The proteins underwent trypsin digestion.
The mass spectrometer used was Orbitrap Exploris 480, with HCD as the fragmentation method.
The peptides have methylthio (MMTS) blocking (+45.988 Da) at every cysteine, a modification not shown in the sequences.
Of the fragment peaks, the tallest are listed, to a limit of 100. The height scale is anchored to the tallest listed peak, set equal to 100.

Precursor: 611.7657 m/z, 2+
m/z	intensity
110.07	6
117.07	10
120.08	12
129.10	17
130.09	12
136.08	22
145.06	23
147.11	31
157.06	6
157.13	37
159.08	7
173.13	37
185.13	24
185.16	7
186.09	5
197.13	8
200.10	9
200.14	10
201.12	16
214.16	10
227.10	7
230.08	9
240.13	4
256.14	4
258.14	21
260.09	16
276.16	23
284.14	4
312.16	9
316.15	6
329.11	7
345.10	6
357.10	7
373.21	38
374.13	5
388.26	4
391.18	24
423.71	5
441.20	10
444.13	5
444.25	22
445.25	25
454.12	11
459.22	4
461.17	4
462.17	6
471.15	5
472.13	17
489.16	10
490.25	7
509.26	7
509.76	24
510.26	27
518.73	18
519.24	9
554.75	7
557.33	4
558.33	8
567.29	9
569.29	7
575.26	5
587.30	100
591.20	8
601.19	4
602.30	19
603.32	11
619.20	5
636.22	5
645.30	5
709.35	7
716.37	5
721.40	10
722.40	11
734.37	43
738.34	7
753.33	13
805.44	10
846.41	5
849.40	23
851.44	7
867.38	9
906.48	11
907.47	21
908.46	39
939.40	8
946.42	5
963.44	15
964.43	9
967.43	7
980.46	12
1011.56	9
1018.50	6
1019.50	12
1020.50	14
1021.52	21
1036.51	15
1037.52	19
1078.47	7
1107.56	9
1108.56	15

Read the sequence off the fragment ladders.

Precursor neutral mass is 1221.517 Da (m/z 611.7657, charge state 2+).

The y ions, taken from the C-terminus, build up from water plus a proton (19.018):
y1 147.11: +128.09 = K
y2 276.16: +129.05 = E
y3 391.18: +115.02 = D
y4 490.25: +99.07 = V
y5 587.30: +97.05 = P
y6 734.37: +147.07 = F
y7 849.40: +115.03 = D
y8 963.44: +114.04 = N
y9 1078.47: +115.03 = D
The gap from the last y ion to the whole peptide (MH+) is 144.05, which corresponds to a gap, perhaps G + S

b series, read from the N-terminus, beginning at a proton (1.007):
b2 145.06: +144.05 = a gap, perhaps G + S
b3 260.09: +115.03 = D
b4 374.13: +114.04 = N
b5 489.16: +115.03 = D

These steps get as far as {144.05}DNDFPVDEK, leaving the gaps open.

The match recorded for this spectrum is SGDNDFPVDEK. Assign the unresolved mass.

The gap of 144.05 is SG, calculated 144.053.
The peptide's calculated mass is 1221.515 Da.

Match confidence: 99%
Marked peaks:
ion	m/z
y1	147.11
y2	276.16
y3	391.18
y4	490.25
y5	587.30
y6	734.37
y7	849.40
y8	963.44
y9	1078.47
b2	145.06
b3	260.09
b4	374.13
b5	489.16
y1-H2O	129.10
y1-NH3	130.09
y2-H2O	258.14
y5-H2O	569.29
y6-H2O	716.37
y8-NH3	946.42
b4-NH3	357.10
b5-H2O	471.15
b5-NH3	472.13
b6-NH3	619.20
a2	117.07
a5	461.17
int PVD	312.16
int DND	345.10
int PVDE	441.20
F immonium	120.08